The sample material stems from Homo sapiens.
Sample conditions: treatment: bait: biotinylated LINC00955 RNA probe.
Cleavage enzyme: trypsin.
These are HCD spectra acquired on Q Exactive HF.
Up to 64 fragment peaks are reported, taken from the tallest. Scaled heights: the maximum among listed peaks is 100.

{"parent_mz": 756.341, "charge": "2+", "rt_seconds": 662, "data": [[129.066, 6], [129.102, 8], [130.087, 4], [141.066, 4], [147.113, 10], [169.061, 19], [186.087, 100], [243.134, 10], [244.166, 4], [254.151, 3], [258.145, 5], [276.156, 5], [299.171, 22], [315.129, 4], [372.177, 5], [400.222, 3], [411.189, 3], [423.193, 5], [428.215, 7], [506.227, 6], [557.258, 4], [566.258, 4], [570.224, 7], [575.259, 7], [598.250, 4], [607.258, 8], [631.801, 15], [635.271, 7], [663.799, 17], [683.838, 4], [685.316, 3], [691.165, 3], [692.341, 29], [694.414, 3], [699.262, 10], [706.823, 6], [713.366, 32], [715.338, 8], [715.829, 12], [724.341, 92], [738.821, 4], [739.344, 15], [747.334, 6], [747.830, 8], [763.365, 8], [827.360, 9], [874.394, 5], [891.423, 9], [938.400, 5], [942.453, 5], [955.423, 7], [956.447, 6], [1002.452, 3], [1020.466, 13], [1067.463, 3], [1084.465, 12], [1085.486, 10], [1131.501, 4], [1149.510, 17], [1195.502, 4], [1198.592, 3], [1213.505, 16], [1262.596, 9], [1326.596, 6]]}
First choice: GQIEEQKEM(+15.99)M(+15.99)EK
Confidence: very strong, 99%
Modifications: oxidation on M9 and oxidation on M10 | Chemical formula: C60H102N16O25S2 | Theoretical neutral mass: 1510.6643 Da | Intensity explained: 74% | Bonds covered: 9 of 11 | Species: Homo sapiens | Order not shown by the fragments: G1-Q2, K7-E8
What each peak is: [(129.102, "y1-18"), (130.087, "y1-17"), (147.113, "y1"), (169.061, "b2-17"), (186.087, "b2"), (243.134, "internal-IE"), (258.145, "y2-18"), (276.156, "y2"), (299.171, "b3"), (372.177, "internal-IEE"), (400.222, "a4"), (411.189, "b4-17"), (423.193, "y3"), (428.215, "b4"), (506.227, "y4-64"), (557.258, "b5"), (570.224, "y4"), (575.259, "y9-64^2"), (598.250, "y9-18^2"), (607.258, "y9^2"), (631.801, "y10-64^2"), (635.271, "y5-64"), (663.799, "y10^2"), (685.316, "b6"), (724.341, "precursor-64^2"), (747.334, "precursor-18^2"), (747.830, "precursor-17^2"), (763.365, "y6-64"), (827.360, "y6"), (891.423, "y7-64"), (938.400, "y7-17"), (942.453, "b8"), (955.423, "y7"), (1020.466, "y8-64"), (1084.465, "y8"), (1149.510, "y9-64"), (1195.502, "y9-18"), (1213.505, "y9"), (1262.596, "y10-64"), (1326.596, "y10")]